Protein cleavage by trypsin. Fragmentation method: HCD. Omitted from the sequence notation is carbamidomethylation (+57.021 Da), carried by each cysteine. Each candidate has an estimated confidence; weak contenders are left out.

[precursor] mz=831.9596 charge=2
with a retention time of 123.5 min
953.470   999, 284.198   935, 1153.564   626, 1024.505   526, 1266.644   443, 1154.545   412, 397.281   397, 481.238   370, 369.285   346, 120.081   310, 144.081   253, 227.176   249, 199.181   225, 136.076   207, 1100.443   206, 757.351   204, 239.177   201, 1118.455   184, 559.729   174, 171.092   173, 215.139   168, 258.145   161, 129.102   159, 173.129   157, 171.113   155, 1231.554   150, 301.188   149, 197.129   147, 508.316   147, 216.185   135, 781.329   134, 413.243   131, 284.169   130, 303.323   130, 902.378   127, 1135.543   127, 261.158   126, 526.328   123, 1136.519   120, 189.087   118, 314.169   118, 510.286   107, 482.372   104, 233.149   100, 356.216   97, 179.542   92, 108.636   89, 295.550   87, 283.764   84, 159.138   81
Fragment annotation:
- 120.08: imm(F)
- 129.10: y1-H2O+
- 136.08: imm(Y)
- 171.11: b2+
- 197.13: int. PV
- 199.18: int. LL-CO
- 227.18: int. LL
- 261.16: y2+
- 284.20: b3+
- 314.17: int. LEA
- 356.22: int. LLE
- 369.29: a4+
- 397.28: b4+
- 481.24: y4+
- 757.35: y6+
- 953.47: y8+
- 1024.51: y9+
- 1135.54: y10-H2O+
- 1136.52: y10-NH3+
- 1153.56: y10+
- 1266.64: y11+
Top candidate: LGLLLEAPVFEGYNK, 99%
Chemical formula: C79H123N17O22; Monoisotopic mass: 1661.9029 Da; Precursor neutral mass: 1661.905 Da; Peptide ends: one end was not made by the enzyme